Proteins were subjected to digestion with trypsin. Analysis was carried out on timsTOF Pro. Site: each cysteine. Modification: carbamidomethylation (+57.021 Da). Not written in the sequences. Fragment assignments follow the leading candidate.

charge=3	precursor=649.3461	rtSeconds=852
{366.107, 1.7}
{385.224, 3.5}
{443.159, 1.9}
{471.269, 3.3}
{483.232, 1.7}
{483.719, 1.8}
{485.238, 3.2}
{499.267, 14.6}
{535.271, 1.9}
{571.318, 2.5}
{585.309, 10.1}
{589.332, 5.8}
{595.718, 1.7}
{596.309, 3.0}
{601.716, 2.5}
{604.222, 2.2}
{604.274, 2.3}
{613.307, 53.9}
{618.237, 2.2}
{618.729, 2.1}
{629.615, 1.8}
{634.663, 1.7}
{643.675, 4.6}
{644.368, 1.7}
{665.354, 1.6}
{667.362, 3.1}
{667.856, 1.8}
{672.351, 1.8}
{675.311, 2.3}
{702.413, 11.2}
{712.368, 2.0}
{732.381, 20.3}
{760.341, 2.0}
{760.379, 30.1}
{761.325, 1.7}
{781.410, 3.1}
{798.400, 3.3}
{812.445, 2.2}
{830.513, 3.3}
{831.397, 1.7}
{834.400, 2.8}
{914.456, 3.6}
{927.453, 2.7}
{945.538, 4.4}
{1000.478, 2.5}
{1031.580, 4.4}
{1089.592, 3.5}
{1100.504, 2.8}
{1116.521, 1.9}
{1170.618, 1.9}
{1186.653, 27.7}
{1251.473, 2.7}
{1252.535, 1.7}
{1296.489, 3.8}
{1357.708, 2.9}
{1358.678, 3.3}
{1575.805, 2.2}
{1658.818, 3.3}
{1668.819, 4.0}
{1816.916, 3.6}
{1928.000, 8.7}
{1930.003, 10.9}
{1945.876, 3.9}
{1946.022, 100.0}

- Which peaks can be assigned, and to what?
  b3: 385.224
a4: 471.269
internal PGSDK: 485.238
b4: 499.267
y5-H2O: 571.318
y11-NH3++: 585.309
y5: 589.332
b5: 613.307
precursor-NH3+++: 643.675
y12++: 667.362
y6: 702.413
a6: 732.381
b6: 760.379
y14++: 781.410
y7: 830.513
b8: 914.456
y8: 945.538
y10: 1089.592
b10: 1116.521
y11: 1186.653
b12: 1357.708
b15-H2O: 1668.819
precursor: 1946.022

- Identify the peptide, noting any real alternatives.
  RVENNFPGSDKINSQIK
Probability: 99%